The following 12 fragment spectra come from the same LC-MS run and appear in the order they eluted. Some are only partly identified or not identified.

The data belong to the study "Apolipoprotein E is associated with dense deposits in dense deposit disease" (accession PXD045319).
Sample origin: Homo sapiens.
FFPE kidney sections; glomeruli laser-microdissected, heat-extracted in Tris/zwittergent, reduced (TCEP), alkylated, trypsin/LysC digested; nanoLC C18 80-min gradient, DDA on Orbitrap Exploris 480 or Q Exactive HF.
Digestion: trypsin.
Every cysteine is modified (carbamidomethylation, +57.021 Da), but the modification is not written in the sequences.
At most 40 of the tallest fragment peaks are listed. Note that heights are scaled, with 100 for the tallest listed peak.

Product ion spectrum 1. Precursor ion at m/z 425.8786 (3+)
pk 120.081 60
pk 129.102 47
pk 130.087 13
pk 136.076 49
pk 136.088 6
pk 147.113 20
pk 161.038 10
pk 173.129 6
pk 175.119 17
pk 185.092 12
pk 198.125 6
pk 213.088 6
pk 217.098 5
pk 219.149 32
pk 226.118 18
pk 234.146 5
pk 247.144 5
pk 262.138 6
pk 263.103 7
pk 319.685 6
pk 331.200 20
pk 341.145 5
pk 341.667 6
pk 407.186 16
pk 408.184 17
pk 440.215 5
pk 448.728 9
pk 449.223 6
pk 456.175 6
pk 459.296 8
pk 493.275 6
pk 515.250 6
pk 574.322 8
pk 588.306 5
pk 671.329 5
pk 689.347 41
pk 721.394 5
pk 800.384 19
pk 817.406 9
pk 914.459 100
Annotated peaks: {"y1 +K": 147.113, "y2 +S": 234.146, "y3 +P": 331.200, "y4 +K": 459.296, "y5 +D": 574.322, "y6 +N(deam)": 689.347, "y7 +Q": 817.406, "y8 +P": 914.459, "y9(2+) +D": 515.250, "b2 +VF": 247.144, "y1-H2O": 129.102, "y1-NH3": 130.087, "y6-H2O": 671.329, "y7-NH3": 800.384, "y8-H2O(2+)": 448.728, "y8-NH3(2+)": 449.223, "a2": 219.149, "internal-PS": 185.092, "internal-PQ-CO": 198.125, "internal-DP": 213.088, "internal-PQ": 226.118, "internal-FD": 263.103, "internal-DPQ": 341.145, "internal-DPQN(deam)": 456.175, "F immonium": 120.081}
Interpretation: VFDPQN(deam)DKPSK [98%]
Molecular formula: C56H86N14O20 | Source protein: Actin-related protein 2/3 complex subunit 3 (ARPC3, O15145) | Organism: Homo sapiens | Residues whose order the peaks leave open: V1-F2

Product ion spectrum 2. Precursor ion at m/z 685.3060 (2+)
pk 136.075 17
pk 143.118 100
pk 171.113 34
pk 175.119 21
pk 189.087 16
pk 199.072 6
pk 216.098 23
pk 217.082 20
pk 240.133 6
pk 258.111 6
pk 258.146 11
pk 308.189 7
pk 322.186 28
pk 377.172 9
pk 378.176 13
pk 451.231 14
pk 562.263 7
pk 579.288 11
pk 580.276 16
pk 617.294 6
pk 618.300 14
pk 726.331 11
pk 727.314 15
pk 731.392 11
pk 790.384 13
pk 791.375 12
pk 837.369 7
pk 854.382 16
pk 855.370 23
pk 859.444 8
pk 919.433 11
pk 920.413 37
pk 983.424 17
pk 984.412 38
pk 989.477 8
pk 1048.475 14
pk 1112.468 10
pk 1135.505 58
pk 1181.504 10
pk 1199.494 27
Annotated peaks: {"y1 +R": 175.119, "y2 +F": 322.186, "y3 +E": 451.231, "y4 +Q": 579.288, "y5 +M(ox)": 726.331, "y6 +Q(deam)": 855.370, "y7 +E": 984.412, "y8 +Q": 1112.468, "y9 +S": 1199.494, "b2 +GI": 171.113, "b3 +S": 258.146, "y4-NH3": 562.263, "y6-H2O": 837.369, "y7-CH4SO": 920.413, "y8-CH4SO": 1048.475, "y9-CH4SO": 1135.505, "y9-H2O": 1181.504, "b3-H2O": 240.133, "a2": 143.118, "internal-SQ": 216.098, "internal-QE": 258.111}
Interpretation: GISQEQ(deam)M(ox)QEFR [50%] / GISQ(deam)EQM(ox)QEFR [30%] / GISQEQM(ox)Q(deam)EFR [20%]
Source protein: Alpha-actinin-4 (ACTN4, O43707) | Organism: Homo sapiens

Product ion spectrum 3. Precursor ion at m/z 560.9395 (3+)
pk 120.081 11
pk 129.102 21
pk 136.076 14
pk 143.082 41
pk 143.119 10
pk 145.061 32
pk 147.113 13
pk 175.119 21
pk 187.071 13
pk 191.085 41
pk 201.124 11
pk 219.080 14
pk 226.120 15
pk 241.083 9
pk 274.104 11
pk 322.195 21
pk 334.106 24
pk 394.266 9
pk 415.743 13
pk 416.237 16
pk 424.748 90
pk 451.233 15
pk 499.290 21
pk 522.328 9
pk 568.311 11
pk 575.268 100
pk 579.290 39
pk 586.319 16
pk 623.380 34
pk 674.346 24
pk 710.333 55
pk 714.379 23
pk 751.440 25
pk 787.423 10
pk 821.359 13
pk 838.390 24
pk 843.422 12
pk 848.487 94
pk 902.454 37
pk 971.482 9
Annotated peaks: {"y1 +R": 175.119, "y3 +EF": 451.233, "y3(2+)": 226.120, "y4 +Q": 579.290, "y5 +M": 710.333, "y6 +Q": 838.390, "b2 +DA": 187.071, "b5 +K(me)GI": 499.290, "b6 +S": 586.319, "b7 +Q": 714.379, "b8 +E": 843.422, "b9 +Q": 971.482, "y6-NH3": 821.359, "b6-H2O": 568.311, "F immonium": 120.081}
Interpretation: DAK(me)GISQEQMQEFR [85%]
Molecular formula: C70H113N21O25S | Source protein: Alpha-actinin-4 (ACTN4, O43707) | Organism: Homo sapiens | Residues whose order the peaks leave open: D1-A2, K3-I5, E12-F13

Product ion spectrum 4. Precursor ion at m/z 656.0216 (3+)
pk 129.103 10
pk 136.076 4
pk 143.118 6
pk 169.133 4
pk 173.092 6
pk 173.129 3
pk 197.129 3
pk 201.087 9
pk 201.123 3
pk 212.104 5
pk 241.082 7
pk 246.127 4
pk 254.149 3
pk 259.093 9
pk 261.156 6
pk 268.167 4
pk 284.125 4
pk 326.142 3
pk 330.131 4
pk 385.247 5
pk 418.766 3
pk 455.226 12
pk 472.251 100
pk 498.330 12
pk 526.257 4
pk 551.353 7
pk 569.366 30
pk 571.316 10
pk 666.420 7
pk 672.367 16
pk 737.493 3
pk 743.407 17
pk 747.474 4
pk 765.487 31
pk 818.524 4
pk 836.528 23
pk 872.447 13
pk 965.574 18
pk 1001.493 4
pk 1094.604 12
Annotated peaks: {"y2 +NK": 261.156, "y4 +PN": 472.251, "y5 +V": 571.316, "y6 +T": 672.367, "y7 +A": 743.407, "y8 +E": 872.447, "y9 +E": 1001.493, "b3 +EK(me)L": 385.247, "b4 +I": 498.330, "b5 +A": 569.366, "b6 +P": 666.420, "b7 +V": 765.487, "b8 +A": 836.528, "b8(2+)": 418.766, "b9 +E": 965.574, "b10 +E": 1094.604, "y1-H2O": 129.103, "y4-NH3": 455.226, "b2-H2O": 254.149, "b5-H2O": 551.353, "b7-H2O": 747.474, "b8-H2O": 818.524, "a7": 737.493, "internal-PV-CO": 169.133, "internal-AT": 173.092, "internal-TV-CO": 173.129, "internal-PV": 197.129, "internal-AE": 201.087, "internal-TV": 201.123, "internal-PN": 212.104, "internal-EE-H2O": 241.082, "internal-EE": 259.093, "internal-APV": 268.167, "internal-AEE": 330.131}
Interpretation: EK(me)LIAPVAEEEATVPNNK [70%] / E(me)KLIAPVAEEEATVPNNK [20%]
Source protein: L-lactate dehydrogenase B chain (LDHB, P07195) | Organism: Homo sapiens

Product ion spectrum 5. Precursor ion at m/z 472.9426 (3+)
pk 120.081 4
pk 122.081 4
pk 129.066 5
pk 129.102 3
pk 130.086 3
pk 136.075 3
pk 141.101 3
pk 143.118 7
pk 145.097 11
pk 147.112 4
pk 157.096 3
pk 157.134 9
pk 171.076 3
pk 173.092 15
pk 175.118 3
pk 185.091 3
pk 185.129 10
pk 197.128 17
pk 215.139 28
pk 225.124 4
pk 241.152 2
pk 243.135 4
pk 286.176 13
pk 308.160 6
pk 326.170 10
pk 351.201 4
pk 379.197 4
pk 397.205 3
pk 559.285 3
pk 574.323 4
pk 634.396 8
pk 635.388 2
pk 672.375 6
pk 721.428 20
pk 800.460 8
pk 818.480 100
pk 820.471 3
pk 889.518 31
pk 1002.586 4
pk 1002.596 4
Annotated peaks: {"y1 +K": 147.112, "y5": 634.396, "y6 +S": 721.428, "y7 +P": 818.480, "y8 +A": 889.518, "y9 +L": 1002.596, "b2 +EI": 243.135, "y1-H2O": 129.102, "y1-NH3": 130.086, "y12-H2O(2+)": 635.388, "b2-H2O": 225.124, "b3-H2O": 326.170, "b4-H2O": 397.205, "a2": 215.139, "internal-TA-CO": 145.097, "internal-PS-CO": 157.096, "internal-AL-CO": 157.134, "internal-TA": 173.092, "internal-PS": 185.091, "internal-AL": 185.129, "internal-ITA": 286.176, "internal-PSTMK(me)I": 672.375}
Interpretation: EITALAPSTMK(me)IK [85%]
Molecular formula: C63H113N15O19S | Residues whose order the peaks leave open: E1-I2, T3-A4, T9-I12

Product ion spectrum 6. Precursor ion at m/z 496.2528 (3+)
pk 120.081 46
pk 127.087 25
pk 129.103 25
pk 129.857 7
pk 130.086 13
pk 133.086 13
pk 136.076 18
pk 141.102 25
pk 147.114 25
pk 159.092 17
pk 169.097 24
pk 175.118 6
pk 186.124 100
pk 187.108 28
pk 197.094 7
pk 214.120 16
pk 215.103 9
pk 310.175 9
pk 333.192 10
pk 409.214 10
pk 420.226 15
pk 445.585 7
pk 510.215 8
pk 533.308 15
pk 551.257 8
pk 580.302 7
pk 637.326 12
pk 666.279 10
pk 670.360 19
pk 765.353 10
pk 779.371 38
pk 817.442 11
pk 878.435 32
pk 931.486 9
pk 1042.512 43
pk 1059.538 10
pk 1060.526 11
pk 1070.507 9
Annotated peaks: {"y1 +K": 147.114, "y2 +W": 333.192, "y3 +S": 420.226, "y4 +I": 533.308, "y5 +H": 670.360, "y6 +F": 817.442, "y7 +N": 931.486, "y8 +Q(deam)": 1060.526, "y9(2+) +V": 580.302, "y10(2+) +N": 637.326, "b2 +NV": 214.120, "y1-H2O": 129.103, "y1-NH3": 130.086, "y8-H2O": 1042.512, "b2-NH3": 197.094, "b4-H2O": 409.214, "a2": 186.124, "F immonium": 120.081, "W immonium": 159.092}
Interpretation: NVNVQ(deam)NFHISWK [75%] / NVN(deam)VQNFHISWK [10%] / NVNVQN(deam)FHISWK [5%]
Source protein: Alpha-actinin-4 (ACTN4, O43707) | Organism: Homo sapiens

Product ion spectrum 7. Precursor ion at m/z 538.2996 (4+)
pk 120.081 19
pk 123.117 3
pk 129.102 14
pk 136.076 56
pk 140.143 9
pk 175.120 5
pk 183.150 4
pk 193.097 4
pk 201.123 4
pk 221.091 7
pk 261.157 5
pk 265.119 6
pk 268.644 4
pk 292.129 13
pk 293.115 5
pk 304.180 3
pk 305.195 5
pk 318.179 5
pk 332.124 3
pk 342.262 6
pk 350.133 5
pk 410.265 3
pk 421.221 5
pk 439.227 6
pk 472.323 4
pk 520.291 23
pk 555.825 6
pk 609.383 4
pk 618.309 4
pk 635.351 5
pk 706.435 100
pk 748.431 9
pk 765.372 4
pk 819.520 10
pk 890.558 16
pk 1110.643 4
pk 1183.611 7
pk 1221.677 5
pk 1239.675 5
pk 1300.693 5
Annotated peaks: {"y1 +R": 175.120, "y4 +AIL": 472.323, "y5 +H": 609.383, "y5(2+)": 305.195, "y6 +P": 706.435, "y7 +L": 819.520, "y7(2+)": 410.265, "y8 +A": 890.558, "y10 +GY": 1110.643, "y10(2+)": 555.825, "y11 +E": 1239.675, "b2 +VT": 201.123, "b4 +HT": 439.227, "b6 +VP": 635.351, "b6(2+)": 318.179, "b7 +I": 748.431, "y11-H2O": 1221.677, "b4-H2O": 421.221, "b5-H2O": 520.291, "internal-GY-CO": 193.097, "internal-GY": 221.091, "internal-YE-CO": 265.119, "internal-GYA": 292.129, "internal-YE": 293.115, "internal-YEG-H2O": 332.124, "internal-YEG": 350.133, "Y immonium": 136.076}
Interpretation: VTHTVPIYEGYALPHAILR [99%]
Molecular formula: C101H156N26O26 | Residues whose order the peaks leave open: V1-T2, H3-T4, V5-P6, G10-Y11, A16-L18

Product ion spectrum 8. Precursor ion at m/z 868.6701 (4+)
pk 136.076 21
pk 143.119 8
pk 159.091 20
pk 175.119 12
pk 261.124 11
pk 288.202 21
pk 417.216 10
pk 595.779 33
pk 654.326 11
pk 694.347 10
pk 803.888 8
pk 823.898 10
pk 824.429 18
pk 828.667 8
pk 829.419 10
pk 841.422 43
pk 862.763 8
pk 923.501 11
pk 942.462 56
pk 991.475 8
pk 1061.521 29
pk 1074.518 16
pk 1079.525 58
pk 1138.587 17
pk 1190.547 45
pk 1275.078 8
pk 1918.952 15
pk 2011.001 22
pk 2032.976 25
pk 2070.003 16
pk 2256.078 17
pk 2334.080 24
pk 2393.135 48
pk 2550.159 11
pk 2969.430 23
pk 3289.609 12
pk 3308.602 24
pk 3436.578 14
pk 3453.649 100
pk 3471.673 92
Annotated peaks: {"y1 +R": 175.119, "y2 +L": 288.202, "y5 +YNE": 694.347, "y6 +F": 841.422, "y7 +T": 942.462, "y8 +H": 1079.525, "y15": 2032.976, "y17 +WD": 2334.080, "y19(2+) +TN": 1275.078, "y23": 2969.430, "y26 +PIE": 3308.602, "b2 +YP": 261.124, "b8": 923.501, "b10 +TN": 1138.587, "b17": 2070.003, "b18 +W": 2256.078, "b19 +H": 2393.135, "y8-H2O": 1061.521, "b11-NH3(2+)": 654.326, "precursor": 3471.673, "Y immonium": 136.076, "W immonium": 159.091}
Interpretation: YPIEHGIITNWDDMEK(me)IWHHTFYNELR [70%] / YPIEHGIITNWDDME(me)KIWHHTFYNELR [5%]

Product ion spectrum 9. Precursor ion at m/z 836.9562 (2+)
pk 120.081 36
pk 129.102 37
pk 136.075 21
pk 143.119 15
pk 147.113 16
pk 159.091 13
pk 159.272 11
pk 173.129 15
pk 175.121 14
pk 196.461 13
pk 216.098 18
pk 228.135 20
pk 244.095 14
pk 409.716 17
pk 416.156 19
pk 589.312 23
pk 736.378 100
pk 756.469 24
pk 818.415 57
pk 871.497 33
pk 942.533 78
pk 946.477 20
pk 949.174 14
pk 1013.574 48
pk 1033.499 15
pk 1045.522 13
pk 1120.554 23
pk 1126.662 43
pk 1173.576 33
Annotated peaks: {"y1 +R": 175.121, "y7": 756.469, "y8 +N(deam)": 871.497, "y9 +A": 942.533, "y10 +A": 1013.574, "y11 +L": 1126.662, "b2 +NT": 216.098, "b4-H2O": 416.156}
Interpretation: NTMSLLAAN(deam)NLLAGLR [85%]
Molecular formula: C71H125N21O23S | Source protein: Glyoxylate reductase/hydroxypyruvate reductase (GRHPR, Q9UBQ7) | Organism: Homo sapiens | Residues whose order the peaks leave open: N1-T2, M3-L5, N10-L15

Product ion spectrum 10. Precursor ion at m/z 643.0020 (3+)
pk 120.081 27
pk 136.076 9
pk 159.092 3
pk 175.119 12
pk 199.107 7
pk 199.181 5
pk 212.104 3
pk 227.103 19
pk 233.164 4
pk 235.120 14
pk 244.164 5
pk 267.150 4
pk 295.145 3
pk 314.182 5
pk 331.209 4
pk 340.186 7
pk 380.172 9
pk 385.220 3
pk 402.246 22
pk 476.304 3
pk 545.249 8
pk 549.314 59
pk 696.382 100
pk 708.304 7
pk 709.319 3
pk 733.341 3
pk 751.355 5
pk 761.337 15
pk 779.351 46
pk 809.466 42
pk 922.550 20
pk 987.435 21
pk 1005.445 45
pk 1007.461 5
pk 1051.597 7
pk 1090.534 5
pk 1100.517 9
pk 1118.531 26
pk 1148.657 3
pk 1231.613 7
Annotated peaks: {"y1 +R": 175.119, "y2 +K(fo)": 331.209, "y3 +A": 402.246, "y4 +F": 549.314, "y5 +F": 696.382, "y6 +L": 809.466, "y7 +L": 922.550, "y8 +E": 1051.597, "y9 +P": 1148.657, "b2 +HP": 235.120, "b4 +YF": 545.249, "b6 +YA": 779.351, "b8 +PE": 1005.445, "b9 +L": 1118.531, "b10 +L": 1231.613, "y2-NH3": 314.182, "y3-NH3": 385.220, "b3-H2O": 380.172, "b6-H2O": 761.337, "b8-H2O": 987.435, "b9-H2O": 1100.517, "a6": 751.355, "a9": 1090.534, "internal-PE-CO": 199.107, "internal-PE": 227.103, "internal-FF-CO": 267.150, "internal-FF": 295.145, "internal-PEL": 340.186, "F immonium": 120.081, "Y immonium": 136.076}
Interpretation: HPYFYAPELLFFAK(fo)R [90%]
Molecular formula: C97H131N21O21 | Source protein: Albumin (ALB, P02768) | Organism: Homo sapiens | Residues whose order the peaks leave open: H1-P2, Y3-F4, Y5-A6

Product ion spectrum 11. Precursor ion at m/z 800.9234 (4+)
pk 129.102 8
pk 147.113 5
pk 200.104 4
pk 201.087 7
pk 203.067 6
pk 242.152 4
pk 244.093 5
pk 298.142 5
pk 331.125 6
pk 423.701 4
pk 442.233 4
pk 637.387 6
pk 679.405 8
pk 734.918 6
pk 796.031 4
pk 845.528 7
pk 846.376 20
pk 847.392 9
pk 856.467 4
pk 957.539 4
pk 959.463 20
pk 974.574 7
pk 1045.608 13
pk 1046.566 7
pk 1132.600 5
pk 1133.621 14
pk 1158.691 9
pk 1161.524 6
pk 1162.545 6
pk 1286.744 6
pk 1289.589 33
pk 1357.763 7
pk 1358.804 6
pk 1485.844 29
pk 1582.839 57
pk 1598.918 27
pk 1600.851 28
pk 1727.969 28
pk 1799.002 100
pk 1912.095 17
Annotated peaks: {"y1 +K": 147.113, "y7": 845.528, "y8 +E": 974.574, "y9 +A": 1045.608, "y10 +I": 1158.691, "y11 +Q": 1286.744, "y12 +A": 1357.763, "y12(2+)": 679.405, "y13 +Q": 1485.844, "y14 +L": 1598.918, "y15 +E": 1727.969, "y16 +A": 1799.002, "y17 +I": 1912.095, "b8": 846.376, "b8(2+)": 423.701, "b9 +L": 959.463, "b11 +SD": 1161.524, "b12 +Q": 1289.589, "y1-H2O": 129.102, "y8-NH3": 957.539, "y13-NH3(2+)": 734.918, "internal-QA": 200.104, "internal-AE": 201.087, "internal-DS": 203.067, "internal-DQ": 244.093, "internal-SDQ": 331.125}
Interpretation: KLEGDSTDLSDQIAELQAQIAELK(me)MQLAK [80%]

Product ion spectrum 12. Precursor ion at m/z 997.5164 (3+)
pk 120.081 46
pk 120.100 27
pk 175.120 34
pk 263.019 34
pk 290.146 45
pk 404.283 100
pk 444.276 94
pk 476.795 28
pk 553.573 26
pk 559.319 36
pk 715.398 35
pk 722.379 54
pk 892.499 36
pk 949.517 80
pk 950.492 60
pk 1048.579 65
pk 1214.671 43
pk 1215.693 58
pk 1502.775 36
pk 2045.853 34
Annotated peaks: {"y1 +R": 175.120, "y2 +N(deam)": 290.146, "y5 +GVL": 559.319, "y6 +Y": 722.379, "y8 +GI": 892.499, "y9 +G": 949.517, "y10 +V": 1048.579}
Interpretation: LMEPIYLVEIQCPEQVVGGIYGVLN(deam)R [90%]
Molecular formula: C135H216N32O40S2 | Source protein: Elongation factor 2 (EEF2, P13639) | Organism: Homo sapiens | Residues whose order the peaks leave open: L1-V16, G19-I20, G22-L24